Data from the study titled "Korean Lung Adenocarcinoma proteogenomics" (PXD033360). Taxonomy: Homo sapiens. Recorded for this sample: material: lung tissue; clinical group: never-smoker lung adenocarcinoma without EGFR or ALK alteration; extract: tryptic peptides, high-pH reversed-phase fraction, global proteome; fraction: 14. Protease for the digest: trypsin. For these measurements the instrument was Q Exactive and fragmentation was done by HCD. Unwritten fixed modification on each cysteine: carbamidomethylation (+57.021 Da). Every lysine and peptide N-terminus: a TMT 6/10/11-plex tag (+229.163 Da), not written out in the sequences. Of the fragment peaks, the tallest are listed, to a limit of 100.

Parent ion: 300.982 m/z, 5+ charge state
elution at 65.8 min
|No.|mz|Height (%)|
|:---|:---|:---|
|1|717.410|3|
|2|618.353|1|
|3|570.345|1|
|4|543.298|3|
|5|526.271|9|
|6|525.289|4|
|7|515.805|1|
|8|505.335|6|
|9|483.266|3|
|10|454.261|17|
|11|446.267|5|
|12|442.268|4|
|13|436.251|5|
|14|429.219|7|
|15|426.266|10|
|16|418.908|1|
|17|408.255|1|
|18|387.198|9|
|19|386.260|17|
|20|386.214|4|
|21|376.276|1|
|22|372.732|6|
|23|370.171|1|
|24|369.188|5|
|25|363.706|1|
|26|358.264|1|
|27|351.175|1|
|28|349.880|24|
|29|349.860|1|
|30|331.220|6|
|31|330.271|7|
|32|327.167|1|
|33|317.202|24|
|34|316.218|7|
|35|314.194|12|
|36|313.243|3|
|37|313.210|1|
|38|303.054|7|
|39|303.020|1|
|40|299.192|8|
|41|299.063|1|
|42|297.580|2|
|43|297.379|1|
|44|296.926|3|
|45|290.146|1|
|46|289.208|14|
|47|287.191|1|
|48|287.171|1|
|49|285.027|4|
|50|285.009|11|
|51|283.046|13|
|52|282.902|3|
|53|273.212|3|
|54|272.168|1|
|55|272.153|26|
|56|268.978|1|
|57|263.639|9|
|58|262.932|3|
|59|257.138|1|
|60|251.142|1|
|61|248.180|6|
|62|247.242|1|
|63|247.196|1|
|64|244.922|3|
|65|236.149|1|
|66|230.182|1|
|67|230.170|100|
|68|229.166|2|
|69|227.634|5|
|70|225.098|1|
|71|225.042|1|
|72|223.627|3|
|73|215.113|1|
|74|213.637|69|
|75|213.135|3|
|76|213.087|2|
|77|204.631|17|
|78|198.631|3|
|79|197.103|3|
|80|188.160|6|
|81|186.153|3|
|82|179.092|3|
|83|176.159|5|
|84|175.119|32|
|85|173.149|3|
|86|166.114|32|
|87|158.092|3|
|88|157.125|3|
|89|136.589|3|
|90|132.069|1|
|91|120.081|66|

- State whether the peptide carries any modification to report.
  The answer is no.

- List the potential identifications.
  SHFKPDRR
Estimated confidence: near certain, 99%

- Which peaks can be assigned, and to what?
  immonium F 120.081, y(1)-NH3 158.092, y(2)++ 166.114, y(1) 175.119, internal PD 213.087, y(3)-NH3++ 215.113, y(3)++ 223.627, b(2)++ 227.634, intact tag 230.170, y(4)-NH3++ 263.639, y(4)++ 272.153, a(1) 289.208, prec-H2O^5 297.379, prec-NH3^5 297.580, y(2)-H2O 313.210, y(2)-NH3 314.194, b(1) 317.202, y(2) 331.220, y(6)+++ 349.880, internal PDR 369.188, a(2) 426.266, y(3)-NH3 429.219, b(2)-H2O 436.251, y(5)-NH3++ 442.268, b(2) 454.261, internal FK 505.335, y(6)-NH3++ 515.805, y(4)-H2O 525.289, y(4)-NH3 526.271, y(4) 543.298, internal KPD 570.345, internal FKPD 717.410